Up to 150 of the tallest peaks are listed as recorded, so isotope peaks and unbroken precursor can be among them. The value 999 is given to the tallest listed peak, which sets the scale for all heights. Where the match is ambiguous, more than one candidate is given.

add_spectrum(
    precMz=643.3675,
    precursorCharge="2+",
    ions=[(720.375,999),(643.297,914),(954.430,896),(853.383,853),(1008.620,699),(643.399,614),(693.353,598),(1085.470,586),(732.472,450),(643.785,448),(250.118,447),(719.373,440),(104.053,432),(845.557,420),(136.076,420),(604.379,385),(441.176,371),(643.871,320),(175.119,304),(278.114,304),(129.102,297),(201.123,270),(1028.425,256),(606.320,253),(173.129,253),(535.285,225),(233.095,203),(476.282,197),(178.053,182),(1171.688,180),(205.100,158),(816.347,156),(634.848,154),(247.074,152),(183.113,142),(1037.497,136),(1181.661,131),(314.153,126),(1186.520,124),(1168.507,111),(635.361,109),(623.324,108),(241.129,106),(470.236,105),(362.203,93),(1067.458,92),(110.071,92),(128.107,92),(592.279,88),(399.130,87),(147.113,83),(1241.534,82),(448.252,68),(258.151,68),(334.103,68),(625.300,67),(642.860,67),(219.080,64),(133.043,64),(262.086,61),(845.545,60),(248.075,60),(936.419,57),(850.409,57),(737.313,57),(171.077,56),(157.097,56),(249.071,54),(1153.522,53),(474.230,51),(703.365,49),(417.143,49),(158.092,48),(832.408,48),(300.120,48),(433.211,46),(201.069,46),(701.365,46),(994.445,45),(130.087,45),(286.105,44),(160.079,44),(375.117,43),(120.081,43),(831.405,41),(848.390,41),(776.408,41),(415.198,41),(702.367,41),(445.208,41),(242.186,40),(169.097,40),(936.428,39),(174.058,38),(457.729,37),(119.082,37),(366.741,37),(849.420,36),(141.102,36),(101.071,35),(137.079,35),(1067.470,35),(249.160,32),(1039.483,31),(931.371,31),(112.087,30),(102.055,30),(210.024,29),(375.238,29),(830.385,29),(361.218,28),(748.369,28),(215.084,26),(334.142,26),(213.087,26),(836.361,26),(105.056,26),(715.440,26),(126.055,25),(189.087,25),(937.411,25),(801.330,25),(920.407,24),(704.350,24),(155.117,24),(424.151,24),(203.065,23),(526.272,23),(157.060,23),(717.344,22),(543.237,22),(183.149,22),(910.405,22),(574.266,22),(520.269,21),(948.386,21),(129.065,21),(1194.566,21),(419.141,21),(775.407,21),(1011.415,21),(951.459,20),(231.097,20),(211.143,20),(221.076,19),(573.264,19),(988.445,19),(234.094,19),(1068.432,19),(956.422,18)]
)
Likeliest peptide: NYYLKKTISR [near certain, 99%]
Mass error: +1.1 ppm
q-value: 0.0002
Observed mass: 1284.720 Da
Peak assignments:
  175.119 y1
  375.238 y3
  476.282 y4
  604.379 y5
  732.472 y6
  366.741 y6++
  845.557 y7
  1008.620 y8
  1171.688 y9
  278.114 b2
  441.176 b3
  158.092 y1-NH3
  715.440 y6-NH3
  424.151 b3-NH3
  250.118 a2
  634.848 p-NH3++
  112.087 imm. R-NH3
  136.076 imm. Y
  137.079 imm. Y 13C

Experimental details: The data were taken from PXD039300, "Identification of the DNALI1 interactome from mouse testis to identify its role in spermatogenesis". The specimen is from Mus musculus. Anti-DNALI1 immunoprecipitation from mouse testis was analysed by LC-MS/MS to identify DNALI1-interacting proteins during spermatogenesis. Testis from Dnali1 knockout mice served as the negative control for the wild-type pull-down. The sample: material: testis; genotype: wild type; treatment: anti-DNALI1 immunoprecipitation; extract: anti-DNALI1 immunoprecipitate; method: Orbitrap Fusion HCD DDA. Proteolytic enzyme: trypsin. Where isotope peaks gave a fragment's charge, it was converted to its singly charged m/z.